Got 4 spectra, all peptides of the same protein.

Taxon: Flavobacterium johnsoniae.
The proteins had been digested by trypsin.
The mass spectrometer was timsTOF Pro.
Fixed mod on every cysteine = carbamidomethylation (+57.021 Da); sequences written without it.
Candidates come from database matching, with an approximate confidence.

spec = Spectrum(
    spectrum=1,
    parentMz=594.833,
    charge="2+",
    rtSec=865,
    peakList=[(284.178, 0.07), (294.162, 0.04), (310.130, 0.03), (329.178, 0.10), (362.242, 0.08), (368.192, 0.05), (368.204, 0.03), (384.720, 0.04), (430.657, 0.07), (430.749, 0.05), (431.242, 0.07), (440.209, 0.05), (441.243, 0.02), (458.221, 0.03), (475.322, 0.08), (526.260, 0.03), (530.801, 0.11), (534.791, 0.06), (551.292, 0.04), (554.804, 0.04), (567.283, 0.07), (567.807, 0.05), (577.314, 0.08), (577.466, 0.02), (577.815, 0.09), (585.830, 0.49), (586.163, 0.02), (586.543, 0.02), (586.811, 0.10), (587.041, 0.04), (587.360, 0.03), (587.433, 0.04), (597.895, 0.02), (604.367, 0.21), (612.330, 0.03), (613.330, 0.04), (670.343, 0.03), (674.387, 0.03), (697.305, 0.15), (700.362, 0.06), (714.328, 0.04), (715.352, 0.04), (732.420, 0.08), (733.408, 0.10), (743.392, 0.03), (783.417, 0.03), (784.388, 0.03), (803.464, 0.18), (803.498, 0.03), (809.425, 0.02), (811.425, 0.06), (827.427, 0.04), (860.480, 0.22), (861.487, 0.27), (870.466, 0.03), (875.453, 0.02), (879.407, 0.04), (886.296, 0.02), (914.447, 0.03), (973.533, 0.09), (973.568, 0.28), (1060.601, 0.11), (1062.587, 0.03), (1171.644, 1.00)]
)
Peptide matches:
#1 QSIGAQELSKK 99%
Marked peaks: 362.242: y3, 475.322: y4, 604.367: y5, 732.420: y6, 803.464: y7, 860.480: y8, 430.749: y8²⁺, 973.568: y9, 1060.601: y10, 530.801: y10²⁺, 329.178: b3, 714.328: b7, 827.427: b8, 914.447: b9, 368.192: b4-H2O, 440.209: b5-NH3, 567.283: b6-H2O, 697.305: b7-NH3, 809.425: b8-H2O, 585.830: precursor-H2O²⁺, 458.221: QELS internal

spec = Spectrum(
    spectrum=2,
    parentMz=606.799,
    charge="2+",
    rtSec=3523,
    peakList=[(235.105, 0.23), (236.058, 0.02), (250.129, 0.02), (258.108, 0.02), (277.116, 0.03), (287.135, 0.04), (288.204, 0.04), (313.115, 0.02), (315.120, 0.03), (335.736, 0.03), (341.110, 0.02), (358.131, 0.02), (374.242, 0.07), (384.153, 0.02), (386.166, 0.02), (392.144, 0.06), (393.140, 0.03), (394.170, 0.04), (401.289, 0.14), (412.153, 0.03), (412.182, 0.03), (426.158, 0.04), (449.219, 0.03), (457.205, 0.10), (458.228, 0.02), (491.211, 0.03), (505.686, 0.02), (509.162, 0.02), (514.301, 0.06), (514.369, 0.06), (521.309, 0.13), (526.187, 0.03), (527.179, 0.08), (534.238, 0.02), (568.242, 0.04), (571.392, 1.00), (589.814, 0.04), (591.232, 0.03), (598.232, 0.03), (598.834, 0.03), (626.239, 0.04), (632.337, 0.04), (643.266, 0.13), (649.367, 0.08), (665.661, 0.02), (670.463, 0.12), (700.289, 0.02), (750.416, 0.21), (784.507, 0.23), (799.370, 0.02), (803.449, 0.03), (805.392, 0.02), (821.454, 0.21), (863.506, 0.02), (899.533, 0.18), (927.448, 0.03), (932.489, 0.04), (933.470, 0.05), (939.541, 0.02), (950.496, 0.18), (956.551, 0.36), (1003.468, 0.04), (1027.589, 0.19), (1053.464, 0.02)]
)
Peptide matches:
#1 DFEATQFNLK 99%
Marked peaks: 374.242: y3, 521.309: y4, 649.367: y5, 750.416: y6, 821.454: y7, 950.496: y8, 392.144: b3, 632.337: y5-NH3, 803.449: y7-H2O, 932.489: y8-H2O, 933.470: y8-NH3, 235.105: a2
Looks chimeric with: GEAGDNVGLLLR/2 at m/z 607.33, with 258.108: b3, 288.204: y2, 401.289: y3, 514.369: y4, 571.392: y5, 643.266: b7, 670.463: y6, 700.289: b8, 784.507: y7, 899.533: y8, 956.551: y9, 1027.589: y10

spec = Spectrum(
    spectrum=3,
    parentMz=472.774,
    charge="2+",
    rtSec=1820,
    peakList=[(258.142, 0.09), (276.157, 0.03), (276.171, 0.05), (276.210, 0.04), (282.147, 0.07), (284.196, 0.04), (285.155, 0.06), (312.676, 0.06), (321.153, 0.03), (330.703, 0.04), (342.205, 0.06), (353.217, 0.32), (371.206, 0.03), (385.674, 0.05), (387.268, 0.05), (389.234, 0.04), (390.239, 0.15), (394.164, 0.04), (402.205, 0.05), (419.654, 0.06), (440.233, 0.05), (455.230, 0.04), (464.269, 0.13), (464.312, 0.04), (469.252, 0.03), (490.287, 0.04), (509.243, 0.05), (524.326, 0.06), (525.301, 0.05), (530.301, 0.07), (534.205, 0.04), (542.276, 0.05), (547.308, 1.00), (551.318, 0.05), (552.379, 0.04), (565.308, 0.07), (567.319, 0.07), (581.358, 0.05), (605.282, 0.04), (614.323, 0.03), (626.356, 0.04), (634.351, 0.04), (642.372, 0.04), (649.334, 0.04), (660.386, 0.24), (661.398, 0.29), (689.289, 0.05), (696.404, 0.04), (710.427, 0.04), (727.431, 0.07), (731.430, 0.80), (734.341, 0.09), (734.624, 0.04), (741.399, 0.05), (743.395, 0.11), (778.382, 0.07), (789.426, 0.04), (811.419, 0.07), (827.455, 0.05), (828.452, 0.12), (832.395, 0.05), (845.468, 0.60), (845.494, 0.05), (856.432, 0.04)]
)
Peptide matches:
#1 VNAIGTLEK 99%
Marked peaks: 276.157: y2, 389.234: y3, 490.287: y4, 547.308: y5, 660.386: y6, 330.703: y6²⁺, 731.430: y7, 845.468: y8, 285.155: b3, 258.142: y2-H2O, 642.372: y6-H2O, 827.455: y8-H2O, 828.452: y8-NH3, 464.269: precursor-NH3²⁺

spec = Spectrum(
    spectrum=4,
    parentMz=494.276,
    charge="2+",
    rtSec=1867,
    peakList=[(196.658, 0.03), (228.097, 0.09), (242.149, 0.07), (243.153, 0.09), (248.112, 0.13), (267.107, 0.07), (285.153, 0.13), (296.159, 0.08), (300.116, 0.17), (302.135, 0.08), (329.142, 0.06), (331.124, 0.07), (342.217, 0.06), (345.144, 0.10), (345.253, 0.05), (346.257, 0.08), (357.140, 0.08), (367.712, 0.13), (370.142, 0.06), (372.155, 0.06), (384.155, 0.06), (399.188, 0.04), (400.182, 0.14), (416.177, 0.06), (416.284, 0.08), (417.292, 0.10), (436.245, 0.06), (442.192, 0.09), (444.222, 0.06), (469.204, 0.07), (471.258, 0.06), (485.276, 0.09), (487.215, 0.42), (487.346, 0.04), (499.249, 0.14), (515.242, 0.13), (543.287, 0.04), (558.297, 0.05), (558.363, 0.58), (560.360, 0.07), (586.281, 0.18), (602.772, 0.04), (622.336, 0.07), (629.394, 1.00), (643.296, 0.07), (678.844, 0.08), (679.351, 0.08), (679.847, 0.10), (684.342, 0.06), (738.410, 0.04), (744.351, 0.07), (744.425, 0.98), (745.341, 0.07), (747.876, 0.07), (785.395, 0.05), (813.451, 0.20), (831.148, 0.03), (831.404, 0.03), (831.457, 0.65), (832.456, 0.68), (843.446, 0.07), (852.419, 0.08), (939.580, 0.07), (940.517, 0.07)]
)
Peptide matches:
#1 GVSDAAAAVVK 99%
Marked peaks: 345.253: y3, 416.284: y4, 558.363: y6, 629.394: y7, 744.425: y8, 831.457: y9, 643.296: b8, 813.451: y9-H2O, 485.276: precursor-H2O²⁺, 242.149: AAV internal, 302.135: VSD internal, 832.456: y9 13C

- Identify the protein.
  TonB-dependent receptor (Fjoh_0545, A5FMJ2).

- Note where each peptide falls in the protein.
  QSIGAQELSKK (138-148), GVSDAAAAVVK (149-159), DFEATQFNLK (524-533), VNAIGTLEK (847-855).

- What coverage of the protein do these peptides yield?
  Out of 922 residues, 41; that is 4%.